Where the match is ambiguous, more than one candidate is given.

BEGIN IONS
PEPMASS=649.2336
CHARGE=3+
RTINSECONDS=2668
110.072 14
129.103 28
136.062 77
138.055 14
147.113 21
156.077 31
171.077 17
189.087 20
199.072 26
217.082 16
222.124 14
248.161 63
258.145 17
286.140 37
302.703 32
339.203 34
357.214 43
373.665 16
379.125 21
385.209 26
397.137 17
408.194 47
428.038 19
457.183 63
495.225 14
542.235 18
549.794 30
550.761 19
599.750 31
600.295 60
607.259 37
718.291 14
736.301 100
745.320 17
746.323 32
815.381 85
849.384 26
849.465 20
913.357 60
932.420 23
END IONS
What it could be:
#1 ESSES(ph)TNTT(ph)IEDEDTK (confidence 0.25)
#2 ESS(ph)ESTNTT(ph)IEDEDTK (confidence 0.15)
#3 ESSEST(ph)NTT(ph)IEDEDTK (confidence 0.10)
#4 ESSES(ph)TNT(ph)TIEDEDTK (confidence 0.05)
Peak identities, assuming the first:
129.103 → y1-H2O
147.113 → y1
189.087 → a2
199.072 → b2-H2O
217.082 → b2
248.161 → y2
607.259 → y5
718.291 → y6-H2O
736.301 → y6
849.384 → y7
932.420 → y8-H3PO4

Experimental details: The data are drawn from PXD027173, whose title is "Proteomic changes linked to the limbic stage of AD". Source organism: Homo sapiens. Sample details: material: brain tissue, hippocampal formation; clinical group: Alzheimer's disease (Braak stage III-IV); extract: Fe(III)-IMAC phosphopeptide enrichment. The digesting enzyme was trypsin. Note that the data were acquired on Q Exactive HF with HCD fragmentation.